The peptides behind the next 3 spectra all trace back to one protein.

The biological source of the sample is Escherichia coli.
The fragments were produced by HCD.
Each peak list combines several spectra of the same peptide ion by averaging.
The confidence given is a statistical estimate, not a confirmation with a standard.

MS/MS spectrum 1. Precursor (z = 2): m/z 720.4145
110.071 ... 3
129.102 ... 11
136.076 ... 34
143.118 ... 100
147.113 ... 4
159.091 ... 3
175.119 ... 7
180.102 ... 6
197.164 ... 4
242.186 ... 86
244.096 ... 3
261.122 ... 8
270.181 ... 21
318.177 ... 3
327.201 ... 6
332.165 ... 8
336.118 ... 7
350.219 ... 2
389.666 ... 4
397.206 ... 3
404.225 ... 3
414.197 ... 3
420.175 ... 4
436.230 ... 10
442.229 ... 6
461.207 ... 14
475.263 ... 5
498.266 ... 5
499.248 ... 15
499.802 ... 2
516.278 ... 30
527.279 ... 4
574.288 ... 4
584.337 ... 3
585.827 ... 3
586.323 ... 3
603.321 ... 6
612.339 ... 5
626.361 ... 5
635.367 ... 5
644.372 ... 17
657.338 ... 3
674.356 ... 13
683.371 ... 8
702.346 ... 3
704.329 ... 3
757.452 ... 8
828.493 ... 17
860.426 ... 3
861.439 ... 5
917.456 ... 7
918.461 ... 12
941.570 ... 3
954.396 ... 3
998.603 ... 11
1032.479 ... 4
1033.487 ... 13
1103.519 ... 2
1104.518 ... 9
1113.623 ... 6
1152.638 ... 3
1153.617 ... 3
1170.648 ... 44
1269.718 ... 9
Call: [+57.0215]-IVGDGIAIKPTGNK
Match probability: 99%
Peak identities:
ion	m/z
y1	147.113
y3	318.177
y5	516.278
y6	644.372
y7	757.452
y8	828.493
y9	941.570
y10	998.603
y10++	499.802
y11	1113.623
y12	1170.648
y12++	585.827
y13	1269.718
y13++	635.367
b2	270.181
b3	327.201
b4	442.229
b5	499.248
b6	612.339
b7	683.371
y1-H2O	129.102
y5-H2O	498.266
y6-H2O	626.361
y12-H2O	1152.638
y12-NH3	1153.617
a1	143.118
a2	242.186
a6	584.337
y12++ M+1	586.323

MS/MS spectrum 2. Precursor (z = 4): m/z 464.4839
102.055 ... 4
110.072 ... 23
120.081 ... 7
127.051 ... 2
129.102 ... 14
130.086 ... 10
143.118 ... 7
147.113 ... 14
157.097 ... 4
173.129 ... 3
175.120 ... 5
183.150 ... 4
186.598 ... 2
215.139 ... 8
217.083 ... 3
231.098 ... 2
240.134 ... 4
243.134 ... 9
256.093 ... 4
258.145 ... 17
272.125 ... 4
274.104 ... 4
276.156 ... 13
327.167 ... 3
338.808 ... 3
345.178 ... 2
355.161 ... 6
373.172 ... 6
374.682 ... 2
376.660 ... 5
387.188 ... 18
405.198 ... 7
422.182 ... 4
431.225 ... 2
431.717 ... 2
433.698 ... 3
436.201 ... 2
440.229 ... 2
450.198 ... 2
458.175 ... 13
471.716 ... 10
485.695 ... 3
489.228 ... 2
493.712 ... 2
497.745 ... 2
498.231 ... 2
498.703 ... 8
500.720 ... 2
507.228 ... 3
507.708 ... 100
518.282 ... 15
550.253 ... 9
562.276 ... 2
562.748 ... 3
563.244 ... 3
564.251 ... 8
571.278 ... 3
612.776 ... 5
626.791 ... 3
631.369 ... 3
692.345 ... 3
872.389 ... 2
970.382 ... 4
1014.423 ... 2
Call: VGDTVIEFDLPLLEEK + a potassium ion in place of a proton (+37.956 Da) (site open)
Match probability: 99%
Peak identities:
ion	m/z
y1	147.113
y2	276.156
y3	405.198
y4	518.282
y5	631.369
y11++	692.345
b2	157.097
b3	272.125
b4	373.172
b9	1014.423
y1-NH3	130.086
y2-H2O	258.145
y3-H2O	387.188
y10-H2O++	626.791
b4-H2O	355.161
a2	129.102
a4	345.178
int. GDT-H2O	256.093
int. GDT	274.104
imm. E	102.055
imm. F	120.081

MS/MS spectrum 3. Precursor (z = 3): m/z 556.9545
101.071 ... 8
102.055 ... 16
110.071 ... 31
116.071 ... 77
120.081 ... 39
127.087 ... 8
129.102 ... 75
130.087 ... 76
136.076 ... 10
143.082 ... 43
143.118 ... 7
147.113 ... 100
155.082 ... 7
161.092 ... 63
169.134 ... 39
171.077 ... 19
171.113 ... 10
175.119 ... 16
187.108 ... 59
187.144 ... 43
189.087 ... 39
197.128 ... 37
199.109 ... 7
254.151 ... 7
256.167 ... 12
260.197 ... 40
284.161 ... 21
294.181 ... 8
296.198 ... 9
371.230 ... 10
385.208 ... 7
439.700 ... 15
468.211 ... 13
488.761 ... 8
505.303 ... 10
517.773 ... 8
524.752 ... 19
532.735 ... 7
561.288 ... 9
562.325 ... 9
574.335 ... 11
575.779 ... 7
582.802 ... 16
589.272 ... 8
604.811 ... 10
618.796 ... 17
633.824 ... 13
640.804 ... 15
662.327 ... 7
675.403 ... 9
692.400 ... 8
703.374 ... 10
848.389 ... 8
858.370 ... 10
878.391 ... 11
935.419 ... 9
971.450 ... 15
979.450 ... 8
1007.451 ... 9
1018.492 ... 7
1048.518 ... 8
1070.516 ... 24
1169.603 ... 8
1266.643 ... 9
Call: STLTPVVISNMDEIK + a sodium ion in place of a proton (+21.982 Da) (site open)
Match probability: 99%
Peak identities:
ion	m/z
y1	147.113
y2	260.197
y7	858.370
y8	971.450
y9	1070.516
y10	1169.603
y11	1266.643
y11++	633.824
b2	189.087
y1-H2O	129.102
y1-NH3	130.087
y3-H2O	371.230
b2-H2O	171.077
b3-H2O	284.161
b4-H2O	385.208
a2	161.092
int. PVV	296.198
imm. E	102.055

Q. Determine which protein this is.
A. PTS system glucose-specific EIIA component (crr, P69783).

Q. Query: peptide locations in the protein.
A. IVGDGIAIKPTGNK (46-59), VGDTVIEFDLPLLEEK (116-131), STLTPVVISNMDEIK (134-148).

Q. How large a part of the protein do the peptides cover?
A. 45 of 169 residues (27%).